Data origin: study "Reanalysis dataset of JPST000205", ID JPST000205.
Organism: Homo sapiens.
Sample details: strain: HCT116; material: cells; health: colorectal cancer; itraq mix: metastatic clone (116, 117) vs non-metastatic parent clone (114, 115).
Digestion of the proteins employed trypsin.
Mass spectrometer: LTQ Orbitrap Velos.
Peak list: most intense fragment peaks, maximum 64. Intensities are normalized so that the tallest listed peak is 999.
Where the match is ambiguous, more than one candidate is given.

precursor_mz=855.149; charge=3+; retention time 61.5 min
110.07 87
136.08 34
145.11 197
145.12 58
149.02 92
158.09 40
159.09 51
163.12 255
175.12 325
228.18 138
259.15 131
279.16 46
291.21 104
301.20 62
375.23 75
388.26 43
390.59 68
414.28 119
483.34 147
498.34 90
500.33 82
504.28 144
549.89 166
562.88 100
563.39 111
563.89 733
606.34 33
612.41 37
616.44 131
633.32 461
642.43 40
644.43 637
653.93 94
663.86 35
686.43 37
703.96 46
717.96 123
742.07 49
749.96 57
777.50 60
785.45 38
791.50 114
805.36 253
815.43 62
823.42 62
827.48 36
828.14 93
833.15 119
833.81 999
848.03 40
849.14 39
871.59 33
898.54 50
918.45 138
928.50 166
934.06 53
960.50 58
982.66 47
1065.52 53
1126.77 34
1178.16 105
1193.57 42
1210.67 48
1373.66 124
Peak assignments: 175.12 -> y1; 375.23 -> y3; 504.28 -> y4; 633.32 -> y5; 805.36 -> y7; 918.45 -> y8; 1065.52 -> y9; 1193.57 -> y10; 960.50 -> y15^2; 259.15 -> b1; 644.43 -> b3; 1126.77 -> b6; 563.89 -> b6^2; 612.41 -> b7^2; 749.96 -> b9^2; 158.09 -> y1-NH3; 1373.66 -> y12-CH4SO; 928.50 -> y15-CH4SO^2; 616.44 -> a3; 833.81 -> p-CH4SO^3; 849.14 -> p-H2O^3; 483.34 -> internal LK(itraq4)P
First choice: (itraq4)-NLK(itraq4)PIK(itraq4)PM(ox)QFLGDEETVR [0.99]
Mods: an iTRAQ 4-plex tag on the N-terminus, an iTRAQ 4-plex tag on K3, an iTRAQ 4-plex tag on K6 and oxidation on M8 | Elemental formula: C106[13C]9H191N28[15N]3O32S | Calculated monoisotopic mass: 2562.4205 Da | Cleavages seen: 12 of 17 | Species: Homo sapiens | Observed mass: 2562.425 Da | Order not fixed by the main ion series: L2-K3, P4-K6, G12-D13, T16-V17